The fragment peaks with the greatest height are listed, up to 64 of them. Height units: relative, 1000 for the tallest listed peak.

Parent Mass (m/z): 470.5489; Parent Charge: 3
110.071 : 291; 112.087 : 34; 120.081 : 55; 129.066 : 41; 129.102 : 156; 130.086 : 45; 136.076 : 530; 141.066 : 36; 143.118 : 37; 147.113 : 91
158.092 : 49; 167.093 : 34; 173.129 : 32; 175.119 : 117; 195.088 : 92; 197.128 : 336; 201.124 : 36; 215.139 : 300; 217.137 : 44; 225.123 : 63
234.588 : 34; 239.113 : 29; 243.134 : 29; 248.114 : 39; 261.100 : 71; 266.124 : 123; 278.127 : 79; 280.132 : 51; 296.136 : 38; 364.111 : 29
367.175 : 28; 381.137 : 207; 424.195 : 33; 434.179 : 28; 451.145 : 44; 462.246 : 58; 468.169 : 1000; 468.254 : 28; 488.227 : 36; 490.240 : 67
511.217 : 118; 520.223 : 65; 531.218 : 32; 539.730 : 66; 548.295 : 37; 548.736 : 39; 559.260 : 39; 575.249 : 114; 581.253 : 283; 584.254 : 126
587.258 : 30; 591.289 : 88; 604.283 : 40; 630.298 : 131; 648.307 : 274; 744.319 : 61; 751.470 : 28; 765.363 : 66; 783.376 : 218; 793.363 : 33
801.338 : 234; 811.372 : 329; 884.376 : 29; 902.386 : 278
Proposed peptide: ELAGHTGYLSCCR
Estimated confidence: secure
Other possibilities: nothing close
Modifications: none; Formula: C58H92N18O19S2; Calculated mass: 1408.6228 Da; Precursor mass error: +1.5 ppm; Explained intensity: 76%; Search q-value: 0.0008; Precursor neutral mass: 1408.625 Da; Residues whose order the peaks leave open: E1-L2
Matched peaks: 468.169 y4, 136.076 imm Y, 811.372 b8-H2O, 215.139 a2, 110.071 imm H, 581.253 y5, 902.386 y8, 648.307 b7-H2O, 801.338 y7, 381.137 y3, 584.254 y11++, 266.124 int(AGH), 511.217 y9-H2O++, 175.119 y1, 575.249 y11-H2O++, 195.088 int(GH), 591.289 b6-H2O, 278.127 y2, 261.100 y2-NH3, 490.240 b5-H2O, 539.730 y10-H2O++, 520.223 y9++, 225.123 b2-H2O, 744.319 y6, 158.092 y1-NH3, 451.145 y4-NH3, 129.066 int(AG), 548.736 y10++, 296.136 int(GHT), 201.124 int(LS), 112.087 imm R-NH3, 234.588 y4++, 167.093 int(GH-CO), 173.129 int(LS-CO), 243.134 b2, 884.376 y8-H2O, 239.113 int(HT), 364.111 y3-NH3, 367.175 int(AGHT)

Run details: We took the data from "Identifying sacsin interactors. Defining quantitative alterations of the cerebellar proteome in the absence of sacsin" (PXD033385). The study's record names Homo sapiens and Mus musculus. Sample details: strain: C57BL/6; material: cerebellum; genotype: wild type; extract: whole tissue lysate (8 M urea); method: Orbitrap Exploris 480. The protease used was trypsin. Dissociation method: HCD.